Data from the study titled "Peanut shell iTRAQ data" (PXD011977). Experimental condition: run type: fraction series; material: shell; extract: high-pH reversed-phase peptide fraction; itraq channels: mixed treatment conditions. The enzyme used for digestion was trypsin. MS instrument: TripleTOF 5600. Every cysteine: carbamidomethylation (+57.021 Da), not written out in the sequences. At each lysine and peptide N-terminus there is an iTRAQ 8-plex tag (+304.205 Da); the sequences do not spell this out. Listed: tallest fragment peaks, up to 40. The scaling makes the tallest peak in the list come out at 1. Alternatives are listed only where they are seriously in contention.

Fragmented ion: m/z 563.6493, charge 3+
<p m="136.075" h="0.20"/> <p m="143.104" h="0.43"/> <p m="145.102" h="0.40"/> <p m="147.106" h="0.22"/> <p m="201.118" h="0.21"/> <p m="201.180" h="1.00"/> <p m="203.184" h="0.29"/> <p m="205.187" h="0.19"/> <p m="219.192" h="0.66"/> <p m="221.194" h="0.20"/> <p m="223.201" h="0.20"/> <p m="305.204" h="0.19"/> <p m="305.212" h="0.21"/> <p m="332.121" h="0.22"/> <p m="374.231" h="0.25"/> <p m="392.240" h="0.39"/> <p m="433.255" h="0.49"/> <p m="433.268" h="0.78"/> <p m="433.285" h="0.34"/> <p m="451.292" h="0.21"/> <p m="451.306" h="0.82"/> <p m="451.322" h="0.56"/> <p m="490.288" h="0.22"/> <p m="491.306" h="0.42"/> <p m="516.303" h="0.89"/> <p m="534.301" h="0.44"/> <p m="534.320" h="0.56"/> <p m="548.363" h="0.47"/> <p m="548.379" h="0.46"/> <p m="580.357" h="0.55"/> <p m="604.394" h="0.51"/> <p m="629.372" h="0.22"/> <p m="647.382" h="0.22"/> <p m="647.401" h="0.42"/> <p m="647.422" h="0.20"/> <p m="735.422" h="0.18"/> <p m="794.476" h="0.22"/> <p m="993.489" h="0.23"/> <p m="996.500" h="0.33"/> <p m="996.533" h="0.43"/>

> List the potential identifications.
QTIFSDLEK
Estimated probability: 99%

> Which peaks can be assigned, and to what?
- 451.322: y1
- 580.357: y2
- 433.268: b1
- 534.320: b2
- 647.401: b3
- 794.476: b4
- 996.533: b6
- 516.303: b2-H2O
- 305.212: tag ion

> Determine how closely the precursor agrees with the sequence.
The error is -20.4 ppm, given a calculated m/z of 563.6608.

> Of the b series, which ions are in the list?
b1, b2, b3, b4 and b6.